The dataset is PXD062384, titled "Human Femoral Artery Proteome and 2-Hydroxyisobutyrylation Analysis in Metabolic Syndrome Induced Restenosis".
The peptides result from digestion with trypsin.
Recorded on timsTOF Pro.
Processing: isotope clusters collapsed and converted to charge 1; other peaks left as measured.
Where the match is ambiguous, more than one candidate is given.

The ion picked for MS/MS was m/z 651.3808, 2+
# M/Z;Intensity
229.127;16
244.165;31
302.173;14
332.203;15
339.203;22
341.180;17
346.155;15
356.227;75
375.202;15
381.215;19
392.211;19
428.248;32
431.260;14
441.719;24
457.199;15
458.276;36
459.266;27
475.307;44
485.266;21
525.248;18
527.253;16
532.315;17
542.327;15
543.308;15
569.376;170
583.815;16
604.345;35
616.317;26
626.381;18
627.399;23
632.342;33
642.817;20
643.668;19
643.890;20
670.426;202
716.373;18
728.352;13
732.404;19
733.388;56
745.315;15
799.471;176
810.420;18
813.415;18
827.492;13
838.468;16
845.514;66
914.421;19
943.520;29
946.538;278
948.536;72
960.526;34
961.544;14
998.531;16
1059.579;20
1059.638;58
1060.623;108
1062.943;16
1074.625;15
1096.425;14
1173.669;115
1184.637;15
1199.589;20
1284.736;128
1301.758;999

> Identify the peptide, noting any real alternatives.
KNLFETPILAR (confidence 0.99)

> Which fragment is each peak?
y2-NH3 (229.127); b3-NH3 (339.203); b3 (356.227); NLF internal (375.202); y5 (569.376); a5 (604.345); b5 (632.342); y6 (670.426); b6-NH3 (716.373); b6 (733.388); y7 (799.471); b7-NH3 (813.415); b8 (943.520); y8 (946.538); y9 (1059.638); y10 (1173.669); precursor (1301.758)

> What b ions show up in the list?
b3, b5, b6 and b8.

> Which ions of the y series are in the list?
y5, y6, y7, y8, y9 and y10.